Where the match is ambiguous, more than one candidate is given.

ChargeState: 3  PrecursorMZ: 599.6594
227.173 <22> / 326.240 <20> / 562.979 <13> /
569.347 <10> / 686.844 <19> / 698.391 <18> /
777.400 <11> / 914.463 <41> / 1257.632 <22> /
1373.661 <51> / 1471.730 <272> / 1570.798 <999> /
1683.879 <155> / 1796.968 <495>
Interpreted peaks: {"y4": 569.347, "y5": 698.391, "y7": 914.463, "y9": 1257.632, "y10²⁺": 686.844, "y11": 1471.730, "y12": 1570.798, "y13": 1683.879, "b2": 227.173, "b3": 326.240, "y12-NH3²⁺": 777.400, "precursor": 1796.968}
What it could be:
- LLVVDK(hib)ETDEFFKK (prob. 0.90)
Molecular formula: C84H133N17O26 | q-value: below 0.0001 | Protein match: Na(+)/H(+) exchange regulatory cofactor NHE-RF1 (Nherf1, P70441) | Taxon: Mus musculus | Observed mass: 1795.956 Da

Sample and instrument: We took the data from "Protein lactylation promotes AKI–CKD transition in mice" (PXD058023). The sample was sourced from Mus musculus. Experimental condition: material: kidney. Peptides were generated by digestion with trypsin. Source instrument: timsTOF Pro. Fragment m/z values are singly charged equivalents where a charge could be assigned, and as recorded otherwise.